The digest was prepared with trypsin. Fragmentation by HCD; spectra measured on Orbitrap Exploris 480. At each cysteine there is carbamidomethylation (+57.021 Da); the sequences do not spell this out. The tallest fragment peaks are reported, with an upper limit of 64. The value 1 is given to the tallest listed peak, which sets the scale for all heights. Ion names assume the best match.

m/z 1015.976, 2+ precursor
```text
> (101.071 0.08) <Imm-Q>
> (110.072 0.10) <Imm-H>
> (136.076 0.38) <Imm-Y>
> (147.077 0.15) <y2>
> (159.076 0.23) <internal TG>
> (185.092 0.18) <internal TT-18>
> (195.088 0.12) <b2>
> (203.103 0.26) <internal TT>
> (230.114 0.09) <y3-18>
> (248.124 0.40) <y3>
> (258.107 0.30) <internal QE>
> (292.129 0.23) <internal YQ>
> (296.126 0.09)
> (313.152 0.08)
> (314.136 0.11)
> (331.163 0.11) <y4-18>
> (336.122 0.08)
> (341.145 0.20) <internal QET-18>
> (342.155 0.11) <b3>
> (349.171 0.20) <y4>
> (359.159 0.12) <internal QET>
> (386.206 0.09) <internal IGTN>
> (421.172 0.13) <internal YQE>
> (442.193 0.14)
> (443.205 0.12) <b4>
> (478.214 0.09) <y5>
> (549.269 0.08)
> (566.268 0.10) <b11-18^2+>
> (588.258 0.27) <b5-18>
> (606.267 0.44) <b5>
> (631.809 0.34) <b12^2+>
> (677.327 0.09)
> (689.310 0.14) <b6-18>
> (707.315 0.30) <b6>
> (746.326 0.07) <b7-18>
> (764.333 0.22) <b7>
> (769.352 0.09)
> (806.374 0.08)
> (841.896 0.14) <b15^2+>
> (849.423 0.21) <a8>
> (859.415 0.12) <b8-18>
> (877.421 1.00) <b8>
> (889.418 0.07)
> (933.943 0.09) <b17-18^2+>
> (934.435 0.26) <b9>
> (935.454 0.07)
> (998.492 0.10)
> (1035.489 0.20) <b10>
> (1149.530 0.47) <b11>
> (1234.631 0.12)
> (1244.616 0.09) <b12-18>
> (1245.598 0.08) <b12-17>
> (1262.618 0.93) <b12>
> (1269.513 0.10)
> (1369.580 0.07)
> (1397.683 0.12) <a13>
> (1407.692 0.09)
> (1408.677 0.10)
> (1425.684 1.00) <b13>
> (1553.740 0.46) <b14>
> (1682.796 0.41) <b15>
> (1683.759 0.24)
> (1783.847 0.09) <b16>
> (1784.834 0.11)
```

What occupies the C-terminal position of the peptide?
Alanine (A)

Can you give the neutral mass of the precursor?
The expression (m/z − 1.00728) × 2 evaluates to 2029.937 Da.

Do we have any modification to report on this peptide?
None to report.

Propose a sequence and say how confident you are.
HGFTYTGIGTNLYQETTGA
Probability correct: 0.99

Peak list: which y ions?
y2, y3, y4 and y5.

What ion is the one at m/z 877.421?
Peak m/z 877.421 -> b8: the first 8 residues (HGFTYTGI), charge 1+.

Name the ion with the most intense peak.
For m/z 1425.684, the assignment is b13: the first 13 residues (HGFTYTGIGTNLY), charge 1+.